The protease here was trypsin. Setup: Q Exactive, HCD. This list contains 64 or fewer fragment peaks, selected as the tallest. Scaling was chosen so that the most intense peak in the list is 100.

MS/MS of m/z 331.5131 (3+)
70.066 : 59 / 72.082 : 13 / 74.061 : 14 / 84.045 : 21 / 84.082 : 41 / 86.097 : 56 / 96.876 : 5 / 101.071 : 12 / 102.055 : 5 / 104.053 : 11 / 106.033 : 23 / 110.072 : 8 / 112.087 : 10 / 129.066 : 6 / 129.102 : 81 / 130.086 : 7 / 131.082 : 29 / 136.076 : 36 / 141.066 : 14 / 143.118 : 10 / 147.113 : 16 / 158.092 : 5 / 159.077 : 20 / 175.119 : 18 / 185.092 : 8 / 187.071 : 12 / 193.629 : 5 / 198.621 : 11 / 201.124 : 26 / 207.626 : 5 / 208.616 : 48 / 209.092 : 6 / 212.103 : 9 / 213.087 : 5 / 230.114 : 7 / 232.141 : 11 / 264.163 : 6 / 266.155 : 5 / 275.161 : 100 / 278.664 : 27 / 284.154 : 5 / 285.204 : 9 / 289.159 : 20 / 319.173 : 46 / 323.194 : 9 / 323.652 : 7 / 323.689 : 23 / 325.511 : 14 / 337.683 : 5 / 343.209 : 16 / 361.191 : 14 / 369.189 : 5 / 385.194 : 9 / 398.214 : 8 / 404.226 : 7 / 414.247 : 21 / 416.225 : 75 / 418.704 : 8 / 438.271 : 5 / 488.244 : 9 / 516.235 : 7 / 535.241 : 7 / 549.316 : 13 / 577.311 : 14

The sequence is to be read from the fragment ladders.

The neutral mass is 991.517 Da for the 3+ precursor at m/z 331.5131.

With water plus a proton (19.018) as the starting point, the y ladder from the C-terminus reads:
y1 175.119: +156.101 = R
y2 232.141: +57.022 = G
y3 319.173: +87.032 = S
y4 416.225: +97.052 = P
Intact peptide (MH+) less the final y ion: 576.30 = a gap of unknown composition

Here is the b series, read from the N-terminus and starting from a proton (1.007):
b2 285.204: +284.197 = possibly K + R (order not shown)
b3 414.247: +129.043 = E
b4 577.311: +163.064 = Y

Sequence with mass gaps: [gap 284.197]EYPSGR.

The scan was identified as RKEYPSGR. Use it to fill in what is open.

Gap 284.197 -> RK (284.196)
Total: 991.520 Da calculated, 991.517 Da from the precursor.

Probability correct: 99%
Marked peaks: 70.066 immonium P; 84.045 immonium E-H2O; 84.082 immonium K-NH3; 102.055 immonium E; 112.087 immonium R-NH3; 136.076 immonium Y; 158.092 y1-NH3; 175.119 y1; 198.621 b3-H2O++; 207.626 b3++; 208.616 y4++; 232.141 y2; 285.204 b2; 289.159 b4++; 319.173 y3; 325.511 precursor-H2O+++; 337.683 b5++; 398.214 y4-H2O; 414.247 b3; 416.225 y4; 549.316 a4; 577.311 b4